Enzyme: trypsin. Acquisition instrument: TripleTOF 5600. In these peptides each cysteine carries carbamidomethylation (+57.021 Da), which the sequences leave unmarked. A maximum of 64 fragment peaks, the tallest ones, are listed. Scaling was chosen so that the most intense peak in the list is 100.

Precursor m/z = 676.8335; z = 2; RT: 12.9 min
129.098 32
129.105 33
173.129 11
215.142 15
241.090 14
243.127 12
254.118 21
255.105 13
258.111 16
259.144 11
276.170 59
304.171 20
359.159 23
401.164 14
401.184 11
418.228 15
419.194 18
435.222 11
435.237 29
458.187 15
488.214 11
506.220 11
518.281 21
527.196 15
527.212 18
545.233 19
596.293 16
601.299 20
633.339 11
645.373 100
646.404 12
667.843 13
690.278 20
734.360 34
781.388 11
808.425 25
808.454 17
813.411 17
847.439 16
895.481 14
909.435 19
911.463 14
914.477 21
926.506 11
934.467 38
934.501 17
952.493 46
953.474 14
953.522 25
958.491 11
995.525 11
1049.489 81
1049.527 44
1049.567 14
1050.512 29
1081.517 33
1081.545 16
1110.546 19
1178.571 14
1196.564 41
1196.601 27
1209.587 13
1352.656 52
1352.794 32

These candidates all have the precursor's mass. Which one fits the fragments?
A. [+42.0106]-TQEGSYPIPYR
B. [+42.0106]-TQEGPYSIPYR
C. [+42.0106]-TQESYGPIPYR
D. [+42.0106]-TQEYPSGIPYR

Answer: A

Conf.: 0.99
Peaks accounted for: 254.118 = b2-H2O, 401.164 = b3, 435.237 = y3, 458.187 = b4, 527.212 = b5-H2O, 596.293 = y10-H2O(2+), 645.373 = y5, 690.278 = b6-H2O, 808.425 = y6, 895.481 = y7, 934.467 = y8-H2O, 952.493 = y8, 1081.545 = y9, 1209.587 = y10, 1352.656 = precursor